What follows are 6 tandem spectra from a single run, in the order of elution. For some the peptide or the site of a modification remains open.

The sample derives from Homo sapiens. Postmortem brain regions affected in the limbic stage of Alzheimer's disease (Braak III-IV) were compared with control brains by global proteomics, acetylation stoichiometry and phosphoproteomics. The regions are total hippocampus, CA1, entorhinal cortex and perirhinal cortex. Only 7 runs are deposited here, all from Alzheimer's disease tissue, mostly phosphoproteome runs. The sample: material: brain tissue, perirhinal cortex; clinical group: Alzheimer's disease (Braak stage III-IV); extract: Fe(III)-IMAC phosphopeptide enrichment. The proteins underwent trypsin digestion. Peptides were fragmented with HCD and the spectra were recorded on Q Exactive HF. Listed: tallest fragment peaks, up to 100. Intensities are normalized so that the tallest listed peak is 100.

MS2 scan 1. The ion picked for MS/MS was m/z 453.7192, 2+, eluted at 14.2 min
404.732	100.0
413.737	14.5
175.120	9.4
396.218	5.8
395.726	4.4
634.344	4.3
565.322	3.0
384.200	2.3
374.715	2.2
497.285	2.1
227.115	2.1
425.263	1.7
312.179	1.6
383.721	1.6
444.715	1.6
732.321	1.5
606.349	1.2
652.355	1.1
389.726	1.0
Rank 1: SRAS(ph)IHR [0.95]
Protein: Ras/Rap GTPase-activating protein SynGAP (SYNGAP1, Q96PV0)
Residues: 4-10
Species: Homo sapiens
Ions assigned: 175.120: y1, 227.115: b2-NH3, 312.179: y2, 384.200: b4-H3PO4, 404.732: prec-H3PO4++, 425.263: y3, 444.715: prec-H2O++, 497.285: b5-H3PO4, 565.322: y5-H3PO4, 634.344: b6-H3PO4, 732.321: b6

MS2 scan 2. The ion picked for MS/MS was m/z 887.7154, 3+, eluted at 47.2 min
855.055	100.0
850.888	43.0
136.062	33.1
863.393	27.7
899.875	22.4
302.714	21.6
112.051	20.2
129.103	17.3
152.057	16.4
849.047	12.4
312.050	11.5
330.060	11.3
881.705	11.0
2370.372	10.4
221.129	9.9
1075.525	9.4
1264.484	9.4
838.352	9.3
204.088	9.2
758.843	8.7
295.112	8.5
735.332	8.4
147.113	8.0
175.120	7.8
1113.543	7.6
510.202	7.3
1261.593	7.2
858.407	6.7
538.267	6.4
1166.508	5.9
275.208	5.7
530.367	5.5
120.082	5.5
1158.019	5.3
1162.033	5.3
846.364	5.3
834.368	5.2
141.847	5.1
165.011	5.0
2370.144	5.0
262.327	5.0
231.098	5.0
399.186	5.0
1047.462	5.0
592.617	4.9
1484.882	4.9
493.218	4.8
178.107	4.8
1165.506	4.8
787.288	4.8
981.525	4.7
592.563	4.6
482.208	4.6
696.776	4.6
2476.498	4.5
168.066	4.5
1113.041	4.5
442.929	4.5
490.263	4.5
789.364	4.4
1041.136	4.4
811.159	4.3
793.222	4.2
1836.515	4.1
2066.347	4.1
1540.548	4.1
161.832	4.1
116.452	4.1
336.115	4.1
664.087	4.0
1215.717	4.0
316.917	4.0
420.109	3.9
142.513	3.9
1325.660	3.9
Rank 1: FTDKDQQPSGS(ph)EGEDDDAEAALKK [0.85]
Protein: THUMP domain-containing protein 1 (THUMPD1, Q9NXG2)
Residues: 78-101
Species: Homo sapiens
Ions assigned: 120.082: immonium F, 129.103: y1-H2O, 147.113: y1, 221.129: a2, 275.208: y2, 530.367: y5, 538.267: y10++, 735.332: b6, 758.843: y15-H3PO4++, 846.364: b7-NH3, 850.888: y17-H3PO4++, 855.055: prec-H3PO4+++, 863.393: b7, 881.705: prec-H2O+++, 899.875: y17++, 1075.525: y10, 1158.019: y22-H3PO4++, 1261.593: y12

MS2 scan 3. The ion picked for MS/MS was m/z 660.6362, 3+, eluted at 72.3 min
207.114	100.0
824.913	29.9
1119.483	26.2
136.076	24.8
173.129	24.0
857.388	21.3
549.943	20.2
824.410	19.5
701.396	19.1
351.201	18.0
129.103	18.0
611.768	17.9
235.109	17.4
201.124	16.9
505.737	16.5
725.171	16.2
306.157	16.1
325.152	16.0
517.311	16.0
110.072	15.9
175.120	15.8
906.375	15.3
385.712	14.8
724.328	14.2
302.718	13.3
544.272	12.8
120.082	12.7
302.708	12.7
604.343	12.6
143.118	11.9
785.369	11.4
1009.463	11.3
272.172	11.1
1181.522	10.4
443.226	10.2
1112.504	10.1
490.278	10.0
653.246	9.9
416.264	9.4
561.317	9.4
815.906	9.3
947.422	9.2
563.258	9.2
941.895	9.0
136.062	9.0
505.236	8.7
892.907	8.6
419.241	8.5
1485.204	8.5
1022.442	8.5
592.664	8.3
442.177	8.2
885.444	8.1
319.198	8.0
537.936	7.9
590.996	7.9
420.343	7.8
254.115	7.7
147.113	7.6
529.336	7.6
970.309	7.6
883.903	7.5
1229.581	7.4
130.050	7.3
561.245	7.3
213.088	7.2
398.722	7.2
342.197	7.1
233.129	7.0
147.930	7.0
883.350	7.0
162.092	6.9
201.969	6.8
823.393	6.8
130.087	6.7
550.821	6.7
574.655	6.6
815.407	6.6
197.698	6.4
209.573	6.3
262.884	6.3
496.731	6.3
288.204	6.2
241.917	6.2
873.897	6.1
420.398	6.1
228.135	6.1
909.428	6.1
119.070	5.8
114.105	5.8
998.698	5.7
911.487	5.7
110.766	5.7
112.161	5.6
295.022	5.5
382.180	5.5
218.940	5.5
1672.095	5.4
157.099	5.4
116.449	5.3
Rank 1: SFPAHLAADSDS(ph)PSTQLR [0.99]
Protein: Ribosomal protein S6 kinase delta-1 (RPS6KC1, Q96S38)
Residues: 549-566
Species: Homo sapiens
Ions assigned: 110.072: immonium H, 120.082: immonium F, 175.120: y1, 207.114: a2, 235.109: b2, 288.204: y2, 306.157: internal PAH, 342.197: y6-H2O++, 351.201: y6++, 385.712: y7-H3PO4++, 416.264: y3, 419.241: internal PAHL, 443.226: y8-H3PO4++, 490.278: internal PAHLA, 517.311: y4, 561.317: internal PAHLAA, 604.343: y5, 701.396: y6, 824.410: y16-H3PO4++, 824.913: y16-H3PO4++ iso1, 885.444: y8-H3PO4, 1112.504: b11, 1181.522: b12-H3PO4, 1229.581: y12-H3PO4

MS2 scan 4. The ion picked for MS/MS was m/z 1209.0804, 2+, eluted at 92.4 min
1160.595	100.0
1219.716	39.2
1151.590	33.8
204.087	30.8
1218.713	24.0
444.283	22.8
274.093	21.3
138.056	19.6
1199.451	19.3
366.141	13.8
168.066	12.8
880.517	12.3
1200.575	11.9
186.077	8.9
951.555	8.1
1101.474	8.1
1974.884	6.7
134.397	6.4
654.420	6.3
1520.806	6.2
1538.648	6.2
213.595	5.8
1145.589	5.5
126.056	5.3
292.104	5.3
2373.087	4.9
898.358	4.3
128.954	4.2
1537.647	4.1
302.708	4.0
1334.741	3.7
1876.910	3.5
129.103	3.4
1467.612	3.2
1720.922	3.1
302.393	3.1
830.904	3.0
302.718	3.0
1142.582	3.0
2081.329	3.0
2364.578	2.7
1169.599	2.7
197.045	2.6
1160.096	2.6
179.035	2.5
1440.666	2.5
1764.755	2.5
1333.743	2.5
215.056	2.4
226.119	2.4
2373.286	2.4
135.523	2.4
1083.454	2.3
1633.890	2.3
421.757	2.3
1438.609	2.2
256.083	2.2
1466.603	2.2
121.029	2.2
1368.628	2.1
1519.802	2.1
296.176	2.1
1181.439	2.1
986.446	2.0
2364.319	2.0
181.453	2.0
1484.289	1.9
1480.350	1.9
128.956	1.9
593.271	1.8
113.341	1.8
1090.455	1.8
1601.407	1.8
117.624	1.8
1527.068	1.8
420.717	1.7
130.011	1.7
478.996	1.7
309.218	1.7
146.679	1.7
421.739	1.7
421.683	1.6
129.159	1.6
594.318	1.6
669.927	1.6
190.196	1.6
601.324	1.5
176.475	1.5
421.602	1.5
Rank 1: KGSS(ph)EESLGEDPGLAPEPLPTVK [0.35] / KGS(ph)SEESLGEDPGLAPEPLPTVK [0.30] / KGSSEES(ph)LGEDPGLAPEPLPTVK [0.25]
The peaks do not settle the modification site.
Protein: Ankyrin-2 (ANK2, Q01484)
Residues: 1730-1752
Species: Homo sapiens
Ions assigned (best match): 129.103: y1-H2O, 444.283: y4, 654.420: y6, 880.517: y8, 898.358: b8, 951.555: y9, 986.446: b10-H3PO4, 1101.474: b11-H3PO4, 1160.096: prec-H3PO4++, 1181.439: b11-H2O, 1199.451: b11, 1200.575: prec-NH3++, 1218.713: y12, 1333.743: y13, 1334.741: y13 iso1, 1368.628: b14-H3PO4, 1438.609: a14, 1466.603: b14, 1467.612: b14 iso1, 1519.802: y15, 1537.647: b15, 1538.648: b15 iso1

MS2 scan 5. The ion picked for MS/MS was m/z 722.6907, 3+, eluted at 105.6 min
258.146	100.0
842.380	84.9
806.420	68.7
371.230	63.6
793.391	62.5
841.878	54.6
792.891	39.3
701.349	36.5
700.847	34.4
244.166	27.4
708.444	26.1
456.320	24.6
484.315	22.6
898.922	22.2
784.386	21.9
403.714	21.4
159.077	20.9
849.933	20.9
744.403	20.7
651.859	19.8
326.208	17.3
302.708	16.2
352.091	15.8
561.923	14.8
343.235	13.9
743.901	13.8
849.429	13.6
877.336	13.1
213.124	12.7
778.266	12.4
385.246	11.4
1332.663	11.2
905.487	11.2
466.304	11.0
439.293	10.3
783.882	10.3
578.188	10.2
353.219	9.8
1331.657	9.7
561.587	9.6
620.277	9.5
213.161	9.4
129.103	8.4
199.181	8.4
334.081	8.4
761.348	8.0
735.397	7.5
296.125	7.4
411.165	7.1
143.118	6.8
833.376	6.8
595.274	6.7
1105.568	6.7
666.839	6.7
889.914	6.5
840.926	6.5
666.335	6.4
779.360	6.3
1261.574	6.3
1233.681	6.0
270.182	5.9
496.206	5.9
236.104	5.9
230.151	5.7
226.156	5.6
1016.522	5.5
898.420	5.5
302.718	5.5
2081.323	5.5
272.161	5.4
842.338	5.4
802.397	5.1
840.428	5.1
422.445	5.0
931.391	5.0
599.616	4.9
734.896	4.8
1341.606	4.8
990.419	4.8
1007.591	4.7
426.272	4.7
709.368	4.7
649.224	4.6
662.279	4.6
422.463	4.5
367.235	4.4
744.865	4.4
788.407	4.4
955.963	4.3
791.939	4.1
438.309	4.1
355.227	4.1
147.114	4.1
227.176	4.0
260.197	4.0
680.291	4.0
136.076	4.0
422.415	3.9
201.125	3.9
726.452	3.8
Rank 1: TGVLLPSS(ph)PEAEVPGKLS(ph)PK [0.99]
Protein: NUAK family SNF1-like kinase 1 (NUAK1, O60285)
Residues: 438-457
Species: Homo sapiens
Ions assigned: 129.103: y1-H2O, 147.114: y1, 159.077: b2, 199.181: internal LL-CO, 213.161: internal VL, 226.156: y2-H2O, 227.176: internal LL, 230.151: a3, 244.166: y2, 258.146: b3, 270.182: internal GVL, 334.081: internal PSS(ph)-H2O, 343.235: a4, 352.091: internal PSS(ph), 353.219: b4-H2O, 371.230: b4, 403.714: y7++, 411.165: y3, 426.272: y4-H3PO4, 456.320: a5, 466.304: b5-H2O, 484.315: b5, 578.188: internal PSS(ph)PE, 649.224: internal PSS(ph)PEA, 666.335: y12++, 666.839: y12++ iso1, 700.847: y13-H3PO4++, 701.349: y13-H3PO4++ iso1, 708.444: y7-H3PO4, 709.368: y6, 788.407: y7-H2O, 792.891: y15-H3PO4++, 793.391: y15-H3PO4++ iso1, 806.420: y7, 841.878: y15++, 842.380: y15++ iso1, 849.429: y16-H3PO4++, 849.933: y16-H3PO4++ iso1, 889.914: y16-NH3++, 898.420: y16++, 905.487: y8, 1007.591: y10-H3PO4, 1016.522: y9-H2O, 1105.568: y10, 1233.681: y12-H3PO4, 1261.574: b12, 1331.657: y12, 1332.663: y12 iso1

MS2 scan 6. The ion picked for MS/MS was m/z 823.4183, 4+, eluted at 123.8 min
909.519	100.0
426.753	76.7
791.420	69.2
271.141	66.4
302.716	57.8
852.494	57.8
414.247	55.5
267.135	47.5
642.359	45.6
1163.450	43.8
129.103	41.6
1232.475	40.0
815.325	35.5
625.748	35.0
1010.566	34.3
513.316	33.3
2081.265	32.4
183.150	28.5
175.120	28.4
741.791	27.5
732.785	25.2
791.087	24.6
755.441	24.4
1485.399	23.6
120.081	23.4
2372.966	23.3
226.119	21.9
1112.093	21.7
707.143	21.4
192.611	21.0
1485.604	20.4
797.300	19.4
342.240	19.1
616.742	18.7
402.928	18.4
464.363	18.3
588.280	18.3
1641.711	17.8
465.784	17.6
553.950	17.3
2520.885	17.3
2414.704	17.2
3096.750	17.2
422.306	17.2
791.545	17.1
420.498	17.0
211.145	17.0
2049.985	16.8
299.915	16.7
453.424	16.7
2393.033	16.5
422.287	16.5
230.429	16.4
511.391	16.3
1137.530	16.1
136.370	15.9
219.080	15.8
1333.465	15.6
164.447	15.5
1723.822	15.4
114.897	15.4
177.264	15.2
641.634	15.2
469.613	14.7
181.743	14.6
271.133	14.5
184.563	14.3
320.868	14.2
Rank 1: GVNIGGAGS(ph)YIYEKPLAEGPQVTGPIEVPAAR [0.65] / GVNIGGAGSY(ph)IYEKPLAEGPQVTGPIEVPAAR [0.15] / GVNIGGAGSYIY(ph)EKPLAEGPQVTGPIEVPAAR [0.10]
The peaks do not settle the modification site.
Protein: Cysteine-rich protein 2 (CRIP2, P52943)
Residues: 66-97
Species: Homo sapiens
Ions assigned (best match): 129.103: a2, 175.120: y1, 271.141: b3, 414.247: y4, 426.753: y8++, 513.316: y5, 642.359: y6, 755.441: y7, 852.494: y8, 909.519: y9, 1010.566: y10